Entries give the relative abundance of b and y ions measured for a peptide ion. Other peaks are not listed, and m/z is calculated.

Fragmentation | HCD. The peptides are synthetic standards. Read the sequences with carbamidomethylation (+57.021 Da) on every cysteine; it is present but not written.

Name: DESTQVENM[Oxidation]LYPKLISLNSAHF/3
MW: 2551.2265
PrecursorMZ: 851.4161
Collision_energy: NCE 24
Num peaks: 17
166.0863 12 y1
245.0768 44 b2
303.1452 12 y2
332.1089 19 b3
561.2151 12 b5
613.8482 50 y11++
660.2835 12 b6
695.3799 31 y12++
775.3734 12 y7
825.4396 6 y14++
882.4611 25 y15++
946.9824 100 y16++
996.5166 81 y17++
1060.5459 38 y18++
1111.0697 31 y19++
1154.5857 12 y20++
1226.6892 12 y11

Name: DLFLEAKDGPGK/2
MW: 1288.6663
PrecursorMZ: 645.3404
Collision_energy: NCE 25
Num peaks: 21
147.1128 4 y1
204.1343 2 y2
229.1183 48 b2
301.1870 6 y3
358.2085 39 y4
376.1867 68 b3
401.2087 3 y8++
457.7507 22 y9++
473.2354 11 y5
489.2708 14 b4
531.2849 100 y10++
587.8270 20 y11++
601.3304 14 y6
618.3134 9 b5
672.3675 41 y7
689.3505 5 b6
801.4101 49 y8
914.4942 36 y9
932.4724 14 b8
989.4938 2 b9
1061.5626 15 y10

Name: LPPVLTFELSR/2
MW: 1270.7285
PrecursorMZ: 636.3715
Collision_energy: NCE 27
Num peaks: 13
211.1441 23 b2
308.1969 2 b3
407.2653 4 b4
504.2776 1 y4
520.3494 3 b5
531.3031 12 y9++
579.8295 100 y10++
651.3461 3 y5
752.3937 8 y6
865.4778 8 y7
964.5462 3 y8
1061.5990 59 y9
1158.6517 1 y10

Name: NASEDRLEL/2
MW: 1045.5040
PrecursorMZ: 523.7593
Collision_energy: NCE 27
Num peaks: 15
132.1019 10 y1
186.0873 32 b2
261.1445 1 y2
273.1194 3 b3
431.2193 2 y7++
458.2120 5 b8++
466.7378 1 y8++
530.3297 3 y4
645.3566 13 y5
673.2900 2 b6
774.3992 24 y6
786.3741 5 b7
861.4312 100 y7
915.4166 9 b8
932.4683 8 y8

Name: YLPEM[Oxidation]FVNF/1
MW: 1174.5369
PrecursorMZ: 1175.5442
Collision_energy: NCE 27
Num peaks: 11
277.1547 2 b2
280.1292 2 y2
379.1976 2 y3
503.2500 3 b4
650.2854 7 b5
673.3014 7 y5
797.3538 16 b6
896.4222 20 b7
899.3968 100 y7
1010.4652 6 b8
1012.4808 5 y8

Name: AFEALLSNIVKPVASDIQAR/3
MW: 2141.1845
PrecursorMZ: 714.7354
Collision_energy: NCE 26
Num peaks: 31
219.1128 48 b2
348.1554 28 b3
374.2146 2 y3
419.1925 27 b4
478.7616 28 y9++
487.2987 7 y4
532.2766 22 b5
542.8091 31 y10++
592.3433 9 y11++
602.3256 4 y5
642.3715 2 b12++
645.3607 12 b6
648.8853 6 y12++
689.3577 13 y6
705.9068 19 y13++
732.3926 4 b7
749.4229 81 y14++
760.3948 21 y7
805.9648 100 y15++
846.4356 3 b8
859.4632 5 y8
862.5069 62 y16++
898.0255 79 y17++
956.5160 71 y9
959.5197 12 b9
962.5468 89 y18++
1036.0809 1 y19++
1058.5880 9 b10
1084.6110 8 y10
1183.6793 6 y11
1186.6830 2 b11

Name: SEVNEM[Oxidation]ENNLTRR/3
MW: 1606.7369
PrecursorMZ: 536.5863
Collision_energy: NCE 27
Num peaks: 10
175.1190 1 y1
217.0819 40 b2
316.1503 4 b3
387.2225 2 y6++
451.7438 3 y7++
525.2615 10 y8++
589.7828 14 y9++
646.8042 62 y10++
696.3384 100 y11++
760.8597 5 y12++

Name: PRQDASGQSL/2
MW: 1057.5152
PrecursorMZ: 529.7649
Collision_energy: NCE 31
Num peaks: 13
132.1019 31 y1
219.1339 74 y2
254.1611 10 b2
328.1616 15 b6++
356.6723 13 b7++
420.7016 27 b8++
464.2176 14 b9++
497.2467 32 b4
568.2838 45 b5
655.3158 39 b6
712.3373 72 b7
840.3959 100 b8
927.4279 16 b9

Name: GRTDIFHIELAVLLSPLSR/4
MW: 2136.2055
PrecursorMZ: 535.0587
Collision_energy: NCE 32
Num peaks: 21
175.1190 4 y1
236.6475 21 y4++
262.1510 4 y2
280.1635 6 y5++
375.2350 9 y3
414.2116 36 b7++
430.2045 2 b4
470.7536 13 b8++
472.2878 49 y4
535.2749 48 b9++
543.2885 2 b5
559.3198 44 y5
591.8170 50 b10++
627.3355 100 b11++
672.4039 20 y6
676.8697 42 b12++
690.3569 14 b6
733.4117 9 b13++
785.4880 4 y7
827.4158 8 b7
940.4999 1 b8

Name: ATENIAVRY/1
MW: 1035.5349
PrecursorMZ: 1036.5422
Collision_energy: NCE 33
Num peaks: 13
173.0921 10 b2
302.1347 4 b3
338.1823 22 y2
416.1776 81 b4
437.2507 13 y3
508.2878 17 y4
529.2617 64 b5
600.2988 37 b6
621.3719 18 y5
699.3672 19 b7
735.4148 100 y6
855.4683 60 b8
864.4574 8 y7

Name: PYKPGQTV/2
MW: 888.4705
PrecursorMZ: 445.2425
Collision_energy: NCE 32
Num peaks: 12
118.0863 16 y1
219.1339 30 y2
261.1234 25 b2
336.1792 2 b6++
347.1925 2 y3
386.7030 8 b7++
389.2183 12 b3
501.2667 100 y5
629.3617 56 y6
671.3511 12 b6
772.3988 6 b7
792.4250 54 y7

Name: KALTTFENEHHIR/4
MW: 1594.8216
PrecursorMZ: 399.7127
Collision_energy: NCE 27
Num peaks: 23
175.1190 45 y1
200.1394 7 b2
207.6392 6 b4++
213.1346 14 y3++
258.1630 8 b5++
281.6641 24 y4++
288.2030 31 y2
313.2234 14 b3
346.1854 19 y5++
361.1773 21 y8+++
403.2068 58 y6++
414.2711 17 b4
425.2619 46 y3
428.5424 6 y10+++
467.7281 82 y7++
489.9161 27 y12+++
515.3188 34 b5
541.2623 100 y8++
562.3209 25 y4
591.7861 13 y9++
691.3634 25 y5
805.4064 12 y6
934.4490 4 y7

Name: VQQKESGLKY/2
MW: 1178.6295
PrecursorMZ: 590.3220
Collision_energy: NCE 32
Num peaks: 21
182.0812 15 y1
228.1343 100 b2
310.1761 71 y2
356.1928 21 b3
412.7292 2 y7++
423.2602 5 y3
476.7585 9 y8++
480.2816 8 y4
484.2878 3 b4
499.7851 15 b9++
540.7878 25 y9++
567.3137 29 y5
613.3304 14 b5
696.3563 27 y6
700.3624 7 b6
757.3839 17 b7
824.4512 49 y7
870.4680 51 b8
952.5098 84 y8
998.5629 4 b9
1080.5684 6 y9